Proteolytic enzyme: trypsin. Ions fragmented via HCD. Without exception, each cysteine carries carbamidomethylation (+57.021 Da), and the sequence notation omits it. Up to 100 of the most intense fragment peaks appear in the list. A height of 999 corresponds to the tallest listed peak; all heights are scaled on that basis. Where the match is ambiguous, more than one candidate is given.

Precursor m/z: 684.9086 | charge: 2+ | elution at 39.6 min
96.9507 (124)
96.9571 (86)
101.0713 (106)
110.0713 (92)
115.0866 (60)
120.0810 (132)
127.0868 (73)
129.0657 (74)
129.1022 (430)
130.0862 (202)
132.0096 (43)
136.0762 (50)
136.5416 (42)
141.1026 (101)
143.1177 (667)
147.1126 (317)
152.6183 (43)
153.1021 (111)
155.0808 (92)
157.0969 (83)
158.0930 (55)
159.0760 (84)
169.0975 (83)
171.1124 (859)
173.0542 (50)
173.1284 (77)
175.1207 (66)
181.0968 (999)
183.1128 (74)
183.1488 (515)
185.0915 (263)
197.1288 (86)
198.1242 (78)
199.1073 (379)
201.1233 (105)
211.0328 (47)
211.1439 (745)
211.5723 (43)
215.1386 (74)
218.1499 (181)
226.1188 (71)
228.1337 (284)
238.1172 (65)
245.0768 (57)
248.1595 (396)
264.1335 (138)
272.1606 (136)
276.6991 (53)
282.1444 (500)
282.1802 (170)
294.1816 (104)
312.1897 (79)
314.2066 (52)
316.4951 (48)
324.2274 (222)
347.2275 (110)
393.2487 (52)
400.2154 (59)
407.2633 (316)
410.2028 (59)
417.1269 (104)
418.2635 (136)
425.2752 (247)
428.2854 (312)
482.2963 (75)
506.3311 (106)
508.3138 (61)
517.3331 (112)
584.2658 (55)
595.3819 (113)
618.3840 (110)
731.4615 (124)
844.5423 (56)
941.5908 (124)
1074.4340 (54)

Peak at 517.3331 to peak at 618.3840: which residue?
Delta = 101.0509; match: threonine (T) (residue mass 101.0477).

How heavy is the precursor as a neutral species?
1367.803 Da, which is the difference m/z − 1.00728 multiplied by 2.

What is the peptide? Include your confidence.
1. GAPTTPLITVAVTK - 99%

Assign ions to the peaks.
[(101.07, "a2"), (129.07, "b2"), (129.10, "y1-H2O"), (130.09, "y1-NH3"), (147.11, "y1"), (198.12, "a3"), (226.12, "b3"), (248.16, "y2"), (347.23, "y3"), (410.20, "b5-H2O"), (418.26, "y4"), (517.33, "y5"), (618.38, "y6"), (731.46, "y7"), (844.54, "y8"), (941.59, "y9")]

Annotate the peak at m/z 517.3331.
m/z: 517.3331 | Ion: y5 | Description: the last 5 residues (VAVTK), charge 1+

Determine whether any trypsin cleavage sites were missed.
Count: 0.